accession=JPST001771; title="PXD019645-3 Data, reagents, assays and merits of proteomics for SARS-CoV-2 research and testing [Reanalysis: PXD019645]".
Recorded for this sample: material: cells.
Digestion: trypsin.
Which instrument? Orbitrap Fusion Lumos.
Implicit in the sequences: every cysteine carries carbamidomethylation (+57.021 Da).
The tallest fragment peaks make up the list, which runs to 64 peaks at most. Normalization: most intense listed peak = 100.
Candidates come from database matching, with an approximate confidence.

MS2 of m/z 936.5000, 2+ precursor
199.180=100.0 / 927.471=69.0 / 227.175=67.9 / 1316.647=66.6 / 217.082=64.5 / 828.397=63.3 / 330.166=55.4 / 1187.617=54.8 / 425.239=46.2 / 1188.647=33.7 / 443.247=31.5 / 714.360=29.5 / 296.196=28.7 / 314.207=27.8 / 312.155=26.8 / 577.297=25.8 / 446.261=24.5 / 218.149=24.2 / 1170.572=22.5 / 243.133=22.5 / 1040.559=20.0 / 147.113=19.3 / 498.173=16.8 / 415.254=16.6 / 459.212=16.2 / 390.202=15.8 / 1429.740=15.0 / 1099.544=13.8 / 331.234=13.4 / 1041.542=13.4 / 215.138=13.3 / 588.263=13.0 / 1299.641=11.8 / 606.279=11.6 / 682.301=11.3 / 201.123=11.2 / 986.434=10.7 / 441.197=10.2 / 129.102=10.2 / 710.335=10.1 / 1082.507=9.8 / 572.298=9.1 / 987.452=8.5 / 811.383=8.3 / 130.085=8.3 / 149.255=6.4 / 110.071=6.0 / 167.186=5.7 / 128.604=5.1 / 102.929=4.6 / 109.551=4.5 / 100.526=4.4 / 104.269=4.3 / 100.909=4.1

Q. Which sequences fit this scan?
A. LLSEIEFLVNHMDLAK
Reliability: 0.99

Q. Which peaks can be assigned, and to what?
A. y1 147.113 | y2 218.149 | y3 331.234 | y4 446.261 | y5 577.297 | y6 714.360 | y7 828.397 | y8 927.471 | y9 1040.559 | y10 1187.617 | y11 1316.647 | y12 1429.740 | b2 227.175 | b3 314.207 | b4 443.247 | y1-18 129.102 | y1-17 130.085 | y2-17 201.123 | y7-17 811.383 | y11-17 1299.641 | b3-18 296.196 | b4-18 425.239 | a2 199.180 | a4 415.254 | int EI-28 215.138 | int SE 217.082 | int EI 243.133 | int LSE-18 312.155 | int LSE 330.166 | int IEF 390.202 | int NHMD 498.173 | H immonium 110.071

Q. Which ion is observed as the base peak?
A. That peak, m/z 199.180, is a2: the first 2 residues (LL), charge 1+, minus CO.

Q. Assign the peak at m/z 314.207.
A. m/z 314.207 represents b3, namely the first 3 residues (LLS), charge 1+.